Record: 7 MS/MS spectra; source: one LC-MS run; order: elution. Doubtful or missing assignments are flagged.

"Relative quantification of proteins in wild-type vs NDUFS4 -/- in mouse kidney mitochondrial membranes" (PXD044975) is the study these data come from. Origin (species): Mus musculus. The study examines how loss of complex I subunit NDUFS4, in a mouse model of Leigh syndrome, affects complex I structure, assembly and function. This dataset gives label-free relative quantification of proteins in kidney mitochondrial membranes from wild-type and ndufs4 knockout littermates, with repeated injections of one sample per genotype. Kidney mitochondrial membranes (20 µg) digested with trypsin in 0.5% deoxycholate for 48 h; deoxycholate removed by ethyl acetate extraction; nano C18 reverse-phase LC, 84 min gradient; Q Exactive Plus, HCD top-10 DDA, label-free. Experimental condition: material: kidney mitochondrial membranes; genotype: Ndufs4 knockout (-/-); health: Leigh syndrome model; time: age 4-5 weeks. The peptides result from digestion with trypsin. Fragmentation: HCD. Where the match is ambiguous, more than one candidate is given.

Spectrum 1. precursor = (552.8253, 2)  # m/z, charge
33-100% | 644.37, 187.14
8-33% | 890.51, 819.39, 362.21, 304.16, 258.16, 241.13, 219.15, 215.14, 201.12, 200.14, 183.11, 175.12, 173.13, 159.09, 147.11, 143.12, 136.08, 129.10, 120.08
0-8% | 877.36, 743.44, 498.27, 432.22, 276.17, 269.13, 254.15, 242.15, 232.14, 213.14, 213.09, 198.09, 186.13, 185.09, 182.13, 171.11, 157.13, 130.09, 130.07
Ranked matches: {"TIFVPNTGKK": "75%"}
Identified fragments: 120.08 immonium F | 129.10 y1-H2O | 130.09 y1-NH3 | 147.11 y1 | 187.14 a2 | 215.14 b2 | 362.21 b3 | 498.27 internal PNTGK | 644.37 y6 | 743.44 y7 | 890.51 y8

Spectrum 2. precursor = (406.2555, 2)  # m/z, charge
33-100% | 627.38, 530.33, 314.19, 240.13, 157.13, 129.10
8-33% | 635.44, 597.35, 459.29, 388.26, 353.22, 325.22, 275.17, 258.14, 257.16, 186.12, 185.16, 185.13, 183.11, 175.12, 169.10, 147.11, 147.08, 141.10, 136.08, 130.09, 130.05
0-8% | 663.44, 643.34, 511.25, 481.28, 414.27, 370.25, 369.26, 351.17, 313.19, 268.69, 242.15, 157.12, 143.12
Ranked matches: {"AIPAALQK": "99%"}
Chemical formula: C37H66N10O10
Error: +0.1 ppm
Matched intensity: 79%
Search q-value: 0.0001
Order not fixed by the main ion series: A1-I2
Identified fragments: 129.10 y1-H2O | 130.09 y1-NH3 | 141.10 internal PA-CO | 147.11 y1 | 157.13 a2 | 169.10 internal PA | 185.13 b2 | 240.13 internal PAA | 242.15 internal LQ | 257.16 y2-H2O | 258.14 y2-NH3 | 275.17 y2 | 313.19 internal ALQ | 314.19 y6^2 | 325.22 a4 | 353.22 b4 | 370.25 y3-H2O | 388.26 y3 | 459.29 y4 | 481.28 internal PAALQ | 530.33 y5 | 627.38 y6

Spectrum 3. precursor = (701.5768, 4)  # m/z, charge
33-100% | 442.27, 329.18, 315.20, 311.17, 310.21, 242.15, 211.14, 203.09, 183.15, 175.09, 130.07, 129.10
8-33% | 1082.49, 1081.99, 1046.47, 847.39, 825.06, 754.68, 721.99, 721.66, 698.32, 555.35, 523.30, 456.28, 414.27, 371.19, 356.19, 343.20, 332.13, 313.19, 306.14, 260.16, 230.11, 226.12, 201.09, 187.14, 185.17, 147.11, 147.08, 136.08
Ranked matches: {"MAEPLVAGPDEKGETSAESEHDAHPAK": "90%"}
Chemical formula: C117H183N33O45S
Error: +0.5 ppm
Matched intensity: 41%
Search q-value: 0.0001
Protein: Na(+)/H(+) exchange regulatory cofactor NHE-RF3 (Pdzk1, Q9JIL4)
Protein positions: 474-500
Order not fixed by the main ion series: M1-A2, P4-L5, G8-E11, K12-D22, A23-H24, P25-A26
Identified fragments: 129.10 y1-H2O | 147.11 y1 | 175.09 a2 | 203.09 b2 | 226.12 internal AGP | 310.21 internal PLV | 315.20 y3 | 332.13 b3 | 523.30 y5 | 721.66 y21^3 | 721.99 y21^3+i | 754.68 y22^3 | 847.39 y16^2 | 1046.47 y20^2 | 1081.99 y21^2 | 1082.49 y21^2+i

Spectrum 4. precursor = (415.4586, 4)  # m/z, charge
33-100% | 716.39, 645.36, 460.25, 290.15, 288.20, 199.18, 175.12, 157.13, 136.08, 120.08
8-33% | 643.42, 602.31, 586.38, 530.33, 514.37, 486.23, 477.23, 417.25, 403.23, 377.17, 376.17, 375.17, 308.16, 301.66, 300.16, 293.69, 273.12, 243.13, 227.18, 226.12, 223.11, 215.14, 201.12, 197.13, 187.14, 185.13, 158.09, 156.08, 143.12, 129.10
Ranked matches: {"FDKIEHSNLDGLDR": "90%"}
Chemical formula: C71H111N21O25
Error: -0.4 ppm
Matched intensity: 36%
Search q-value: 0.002
Protein: Low-density lipoprotein receptor-related protein 2 (Lrp2, A2ARV4)
Protein positions: 890-903
Order not fixed by the main ion series: F1-N8, L9-D10
Identified fragments: 120.08 immonium F | 158.09 y1-NH3 | 175.12 y1 | 273.12 y2-NH3 | 290.15 y2 | 308.16 b5-H2O^2 | 403.23 y3 | 460.25 y4 | 477.23 b8-H2O^2 | 486.23 b8^2

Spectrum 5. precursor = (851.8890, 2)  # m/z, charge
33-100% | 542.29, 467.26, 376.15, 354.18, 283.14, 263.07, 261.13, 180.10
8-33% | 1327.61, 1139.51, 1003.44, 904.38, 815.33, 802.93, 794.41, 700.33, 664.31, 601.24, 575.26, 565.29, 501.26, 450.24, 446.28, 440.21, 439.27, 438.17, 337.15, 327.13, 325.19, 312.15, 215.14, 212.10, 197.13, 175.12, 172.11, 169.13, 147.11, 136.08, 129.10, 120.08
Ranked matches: {"IM[Oxidation]DPNIVGNEHYDVA": "65%"}
Identified fragments: 136.08 immonium Y | 197.13 b2-CH4SO | 261.13 b2 | 312.15 b3-CH4SO | 376.15 b3 | 664.31 y12^2 | 700.33 b6 | 904.38 y8 | 1003.44 y9 | 1327.61 y12

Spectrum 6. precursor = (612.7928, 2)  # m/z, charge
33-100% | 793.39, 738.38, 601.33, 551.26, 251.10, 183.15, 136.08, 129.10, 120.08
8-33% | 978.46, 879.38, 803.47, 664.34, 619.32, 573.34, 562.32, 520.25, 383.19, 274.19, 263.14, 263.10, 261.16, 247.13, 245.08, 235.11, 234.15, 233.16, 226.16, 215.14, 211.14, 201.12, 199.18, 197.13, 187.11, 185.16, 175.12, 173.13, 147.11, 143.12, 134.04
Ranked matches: {"FDDPKFEVID": "50%"}
Identified fragments: 120.08 immonium F | 134.04 y1 | 235.11 a2 | 247.13 y2 | 263.10 b2 | 601.33 internal PKFEV | 879.38 b7 | 978.46 b8

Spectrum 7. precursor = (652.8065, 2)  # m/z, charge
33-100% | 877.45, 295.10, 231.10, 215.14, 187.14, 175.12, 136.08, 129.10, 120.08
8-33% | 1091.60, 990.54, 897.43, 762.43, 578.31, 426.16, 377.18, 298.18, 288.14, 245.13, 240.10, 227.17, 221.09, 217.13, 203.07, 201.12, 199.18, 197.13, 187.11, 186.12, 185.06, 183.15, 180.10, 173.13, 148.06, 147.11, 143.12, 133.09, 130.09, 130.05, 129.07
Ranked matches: {"IGPSEVENALM[Oxidation]E": "75%"}
Identified fragments: 130.05 y1-H2O | 143.12 a2 | 148.06 y1 | 231.10 y2-CH4SO | 295.10 y2 | 897.43 b9